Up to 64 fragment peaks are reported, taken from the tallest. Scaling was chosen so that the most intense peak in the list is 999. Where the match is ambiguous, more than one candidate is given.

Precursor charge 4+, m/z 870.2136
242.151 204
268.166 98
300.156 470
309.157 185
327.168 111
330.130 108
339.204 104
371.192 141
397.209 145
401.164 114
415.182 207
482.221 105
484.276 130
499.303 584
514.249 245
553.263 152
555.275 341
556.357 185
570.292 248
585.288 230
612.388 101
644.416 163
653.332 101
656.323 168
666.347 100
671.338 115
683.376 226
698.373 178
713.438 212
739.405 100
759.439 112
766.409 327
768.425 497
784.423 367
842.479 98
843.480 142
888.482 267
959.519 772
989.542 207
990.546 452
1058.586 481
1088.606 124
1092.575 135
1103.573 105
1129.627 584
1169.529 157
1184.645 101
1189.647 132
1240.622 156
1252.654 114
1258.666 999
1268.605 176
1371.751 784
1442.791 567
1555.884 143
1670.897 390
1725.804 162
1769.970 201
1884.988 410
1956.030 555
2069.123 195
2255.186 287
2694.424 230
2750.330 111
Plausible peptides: {"QAALDAITPAGTLDALADVDLAIEAVAEDLEVKR": "99%"}
Chemical formula: C151H253N39O54
Precursor error: +0.1 ppm
Bonds covered: 20 of 33
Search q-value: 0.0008
From protein: 3-hydroxybutyryl-CoA dehydrogenase (mmgB1, A0ABY3YV66)
Location: 400-433
Organism: Streptomyces rimosus
Observed mass: 3476.825 Da
Order taken from the database: Q1-A6, P9-T12, D14-A15, L30-R34
Matched peaks:
242.151 204 internal-AVA
268.166 98 n/a
300.156 470 internal-ALD
309.157 185 n/a
327.168 111 internal-TPAG
330.130 108 internal-DVD
339.204 104 n/a
371.192 141 internal-AALD
397.209 145 n/a
401.164 114 n/a
415.182 207 internal-VAED
482.221 105 b5-17
484.276 130 n/a
499.303 584 n/a
514.249 245 n/a
553.263 152 b6-17
555.275 341 internal-PAGTLD
556.357 185 n/a
570.292 248 b6
585.288 230 n/a
612.388 101 n/a
644.416 163 y5
653.332 101 n/a
656.323 168 n/a
666.347 100 b7-17
671.338 115 n/a
683.376 226 b7
698.373 178 n/a
713.438 212 n/a
739.405 100 n/a
759.439 112 y6
766.409 327 b8-18
768.425 497 n/a
784.423 367 b8
842.479 98 n/a
843.480 142 n/a
888.482 267 y7
959.519 772 y8
989.542 207 n/a
990.546 452 n/a
1058.586 481 y9
1088.606 124 n/a
1092.575 135 b12-18
1103.573 105 n/a
1129.627 584 y10
1169.529 157 n/a
1184.645 101 y22(2+)
1189.647 132 n/a
1240.622 156 n/a
1252.654 114 n/a
1258.666 999 y11
1268.605 176 n/a
1371.751 784 y12
1442.791 567 y13
1555.884 143 y14
1670.897 390 y15
1725.804 162 n/a
1769.970 201 y16
1884.988 410 y17
1956.030 555 y18
2069.123 195 y19
2255.186 287 y21
2694.424 230 y26
2750.330 111 n/a

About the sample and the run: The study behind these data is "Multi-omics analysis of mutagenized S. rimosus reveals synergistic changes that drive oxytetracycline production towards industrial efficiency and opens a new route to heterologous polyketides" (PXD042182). The sample under study is from Streptomyces rimosus subsp. rimosus. Conditions of this sample: material: cells. Protease: trypsin. Run on Q Exactive HF. Note that fragments of known charge are reported as if singly charged.